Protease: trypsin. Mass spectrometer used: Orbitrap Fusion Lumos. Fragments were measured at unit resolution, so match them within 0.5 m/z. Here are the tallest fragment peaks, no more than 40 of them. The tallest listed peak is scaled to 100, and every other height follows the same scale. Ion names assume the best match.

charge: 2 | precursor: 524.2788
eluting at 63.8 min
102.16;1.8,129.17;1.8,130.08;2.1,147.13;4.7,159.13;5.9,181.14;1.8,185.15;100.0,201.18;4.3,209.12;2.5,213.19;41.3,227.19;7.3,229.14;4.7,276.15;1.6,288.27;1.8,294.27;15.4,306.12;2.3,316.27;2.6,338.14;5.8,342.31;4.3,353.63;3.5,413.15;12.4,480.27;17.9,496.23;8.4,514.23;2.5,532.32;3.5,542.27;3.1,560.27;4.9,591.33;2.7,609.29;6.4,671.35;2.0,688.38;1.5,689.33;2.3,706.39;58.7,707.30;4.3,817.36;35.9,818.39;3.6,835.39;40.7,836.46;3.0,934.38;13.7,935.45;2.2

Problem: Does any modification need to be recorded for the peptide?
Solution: Nope.

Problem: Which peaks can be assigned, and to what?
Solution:
- y1 +K, 147.13
- y2 +F, 294.27
- y3 +W, 480.27
- y4 +E, 609.29
- y5 +P, 706.39
- y5++, 353.63
- y6 +E, 835.39
- y7 +V, 934.38
- b2 +LV, 213.19
- b3 +E, 342.31
- y1-H2O, 129.17
- y1-NH3, 130.08
- y2-H2O, 276.15
- y4-H2O, 591.33
- y5-H2O, 688.38
- y5-NH3, 689.33
- y6-H2O, 817.36
- a2, 185.15
- imm. W, 159.13
- y5 iso1, 707.30
- y6 iso1, 836.46
- y7 iso1, 935.45

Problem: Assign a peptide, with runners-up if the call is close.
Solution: {"LVEPEWFK": "confident, 99%"}

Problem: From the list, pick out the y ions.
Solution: y1, y2, y3, y4, y5, y6 and y7.